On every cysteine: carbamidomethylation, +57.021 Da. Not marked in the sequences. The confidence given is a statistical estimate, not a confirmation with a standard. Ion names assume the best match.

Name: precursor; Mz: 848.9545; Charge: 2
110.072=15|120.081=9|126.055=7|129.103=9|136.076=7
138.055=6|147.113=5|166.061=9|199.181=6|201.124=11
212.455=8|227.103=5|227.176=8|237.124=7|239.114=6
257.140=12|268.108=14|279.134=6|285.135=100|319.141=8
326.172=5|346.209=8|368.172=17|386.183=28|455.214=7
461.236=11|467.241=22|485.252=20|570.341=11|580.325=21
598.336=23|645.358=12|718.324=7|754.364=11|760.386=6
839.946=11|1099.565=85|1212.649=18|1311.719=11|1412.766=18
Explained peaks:
147.113: y1+
346.209: y3+
461.236: y4+
645.358: y6+
760.386: y7+
1099.565: y10+
1212.649: y11+
1311.719: y12+
1412.766: y13+
285.135: b2+
386.183: b3+
485.252: b4+
598.336: b5+
129.103: y1-H2O+
368.172: b3-H2O+
467.241: b4-H2O+
580.325: b5-H2O+
257.140: a2+
570.341: a5+
839.946: prec-H2O++
201.124: internal TV
227.103: internal PE
239.114: internal HT
455.214: internal PEID
110.072: immonium H
120.081: immonium F
Peptide: FHTVIPEIDALDAQK [confident]
PTMs: none
Mass error: +6.6 ppm
Intensity explained: 82%
Cleavages seen: 9 of 14
Observed mass: 1695.894 Da

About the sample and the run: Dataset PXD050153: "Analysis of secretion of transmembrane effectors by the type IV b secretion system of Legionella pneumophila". Biological source: Legionella pneumophila. Protease used: trypsin. Which instrument and fragmentation? Q Exactive and HCD.